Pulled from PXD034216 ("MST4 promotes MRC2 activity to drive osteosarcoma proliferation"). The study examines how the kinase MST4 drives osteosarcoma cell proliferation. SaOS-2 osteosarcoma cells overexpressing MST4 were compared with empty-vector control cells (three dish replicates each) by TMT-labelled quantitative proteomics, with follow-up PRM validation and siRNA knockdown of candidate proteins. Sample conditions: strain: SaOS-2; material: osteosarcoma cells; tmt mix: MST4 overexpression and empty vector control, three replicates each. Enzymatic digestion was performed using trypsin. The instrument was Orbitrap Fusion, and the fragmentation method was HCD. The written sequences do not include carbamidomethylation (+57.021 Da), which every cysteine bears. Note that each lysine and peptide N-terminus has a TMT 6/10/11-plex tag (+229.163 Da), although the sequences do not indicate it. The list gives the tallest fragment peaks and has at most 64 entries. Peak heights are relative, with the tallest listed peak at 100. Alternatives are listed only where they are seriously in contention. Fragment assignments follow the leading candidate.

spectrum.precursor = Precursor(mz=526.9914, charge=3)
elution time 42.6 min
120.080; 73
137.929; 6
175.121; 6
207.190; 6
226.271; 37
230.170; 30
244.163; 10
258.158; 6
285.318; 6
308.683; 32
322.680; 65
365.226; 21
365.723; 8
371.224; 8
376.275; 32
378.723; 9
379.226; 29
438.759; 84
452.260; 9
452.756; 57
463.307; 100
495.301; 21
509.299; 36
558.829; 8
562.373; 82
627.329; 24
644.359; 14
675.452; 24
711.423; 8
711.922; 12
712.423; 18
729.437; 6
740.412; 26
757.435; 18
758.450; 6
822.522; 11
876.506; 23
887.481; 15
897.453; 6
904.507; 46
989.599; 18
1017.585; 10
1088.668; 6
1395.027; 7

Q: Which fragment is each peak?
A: Imm-F at 120.080, intact tag at 230.170, b2++ at 258.158, b3++ at 322.680, y1 at 376.275, b4++ at 379.226, b5++ at 452.756, y2 at 463.307, b6++ at 509.299, b7++ at 558.829, y3 at 562.373, b3-NH3 at 627.329, b3 at 644.359, y4 at 675.452, a4 at 729.437, b4-NH3 at 740.412, b4 at 757.435, y5 at 822.522, a5 at 876.506, b5-NH3 at 887.481, b5 at 904.507, a6 at 989.599, b6 at 1017.585

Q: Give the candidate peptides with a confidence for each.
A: REELFIVSK (confident)

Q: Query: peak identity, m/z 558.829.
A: mz=558.829; ion=b7++; description=the first 7 residues (REELFIV), charge 2+